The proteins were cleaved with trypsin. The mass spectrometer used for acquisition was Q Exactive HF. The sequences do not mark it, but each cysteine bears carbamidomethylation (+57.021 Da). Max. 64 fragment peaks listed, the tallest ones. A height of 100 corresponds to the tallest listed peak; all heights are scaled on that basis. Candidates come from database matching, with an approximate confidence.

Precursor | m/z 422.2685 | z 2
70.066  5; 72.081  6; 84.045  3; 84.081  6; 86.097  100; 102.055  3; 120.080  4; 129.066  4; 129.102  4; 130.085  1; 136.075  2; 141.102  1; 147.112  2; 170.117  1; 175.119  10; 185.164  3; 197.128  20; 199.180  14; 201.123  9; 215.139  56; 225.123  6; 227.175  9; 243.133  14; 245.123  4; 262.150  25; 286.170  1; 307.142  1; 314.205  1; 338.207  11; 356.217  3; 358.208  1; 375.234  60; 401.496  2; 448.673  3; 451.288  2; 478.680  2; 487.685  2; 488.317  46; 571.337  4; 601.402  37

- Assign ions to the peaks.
  y1 (175.12), y2 (262.15), y3 (375.23), y4 (488.32), y5 (601.40), b2 (243.13), b3 (356.22), y2-NH3 (245.12), y3-NH3 (358.21), b2-H2O (225.12), b3-H2O (338.21), b4-H2O (451.29), a1 (102.06), a2 (215.14), IL-CO internal (199.18), LS internal (201.12), IL internal (227.18), LLS internal (314.21), Imm-E-H2O (84.05), Imm-L/I (86.10)

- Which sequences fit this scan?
  EILLLSR (99%)

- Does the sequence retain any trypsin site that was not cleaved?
  No missed cleavages.

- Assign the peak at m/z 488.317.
  The signal at m/z 488.317 corresponds to y4, namely the last 4 residues (LLSR), charge 1+.

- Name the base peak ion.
  m/z: 86.097 | Ion: Imm-L/I | Description: the immonium ion of leucine or isoleucine